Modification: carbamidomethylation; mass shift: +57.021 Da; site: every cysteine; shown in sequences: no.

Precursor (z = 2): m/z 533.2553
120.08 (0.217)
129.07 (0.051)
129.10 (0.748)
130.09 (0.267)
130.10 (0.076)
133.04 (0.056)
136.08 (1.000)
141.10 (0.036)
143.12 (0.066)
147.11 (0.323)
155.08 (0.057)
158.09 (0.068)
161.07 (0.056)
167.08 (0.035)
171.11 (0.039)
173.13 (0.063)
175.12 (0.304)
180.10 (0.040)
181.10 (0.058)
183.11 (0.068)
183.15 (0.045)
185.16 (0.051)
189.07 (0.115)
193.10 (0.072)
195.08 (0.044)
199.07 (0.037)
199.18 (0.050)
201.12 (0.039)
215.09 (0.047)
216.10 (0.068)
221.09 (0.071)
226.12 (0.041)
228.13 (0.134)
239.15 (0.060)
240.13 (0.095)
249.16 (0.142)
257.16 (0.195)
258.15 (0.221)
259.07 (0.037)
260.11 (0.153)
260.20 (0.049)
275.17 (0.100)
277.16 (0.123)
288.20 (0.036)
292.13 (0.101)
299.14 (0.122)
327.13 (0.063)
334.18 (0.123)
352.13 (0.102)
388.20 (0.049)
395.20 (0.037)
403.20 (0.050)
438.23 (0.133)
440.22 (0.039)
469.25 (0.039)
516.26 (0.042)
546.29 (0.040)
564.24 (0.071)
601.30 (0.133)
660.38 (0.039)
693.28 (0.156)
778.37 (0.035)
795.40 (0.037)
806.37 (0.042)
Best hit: MGYIYYQK
Confidence in the match: fairly high, 90%
PTMs: none
Chemical formula: C51H72N10O13S
Precursor error: -3.8 ppm
Intensity explained: 50%
Source protein: TPR domain protein (TDE_1092, Q73NR0)
Taxon: Treponema denticola
Measured neutral mass: 1064.496 Da
Order taken from the database: M1-G2
Annotation: 147.11 y_1 +K, 275.17 y_2 +Q, 438.23 y_3 +Y, 601.30 y_4 +Y, 189.07 b_2 +MG, 352.13 b_3 +Y, 129.10 y_1-H2O, 130.09 y_1-NH3, 257.16 y_2-H2O, 258.15 y_2-NH3, 161.07 a_2, 334.18 internal GYI, 440.22 internal YIY, 136.08 Imm-Y

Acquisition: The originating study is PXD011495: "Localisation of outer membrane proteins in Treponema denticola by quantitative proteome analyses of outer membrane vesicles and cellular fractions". The biological source of the sample is Treponema denticola ATCC 35405. The peptides come from proteins digested with trypsin. Spectra from Q Exactive, fragmentation method HCD.